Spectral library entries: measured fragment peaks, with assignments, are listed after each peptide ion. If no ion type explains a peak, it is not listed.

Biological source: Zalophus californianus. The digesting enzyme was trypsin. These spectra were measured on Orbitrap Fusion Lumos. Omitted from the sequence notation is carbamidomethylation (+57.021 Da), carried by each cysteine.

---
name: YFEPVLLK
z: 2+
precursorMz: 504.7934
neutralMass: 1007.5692
mzs: [136.076, 283.146, 120.081, 569.406, 698.449, 680.438, 845.520, 310.214, 373.283, 311.141, 197.129, 147.113, 260.198, 129.102, 277.120, 439.257, 423.299, 169.134, 130.086, 249.125, 199.181, 472.353, 308.163, 326.174, 227.177, 102.055, 473.245]
intensities: [100, 67, 42, 40, 22, 20, 18, 17, 15, 14, 12, 12, 10, 10, 7, 6, 6, 6, 6, 5, 4, 3, 3, 3, 2, 2, 2]
label: ["immonium Y", "a2", "immonium F", "y5", "y6", "y6-H2O", "y7", "int PVL", "y3", "b2", "int PV", "y1", "y2", "y1-H2O", "int FE", "int EPVL", "int PVLL", "int PV-CO", "y1-NH3", "int FE-CO", "int LL-CO", "y4", "int EPV-H2O", "int EPV", "int LL", "immonium E", "int FEPV"]
Confidence: almost certain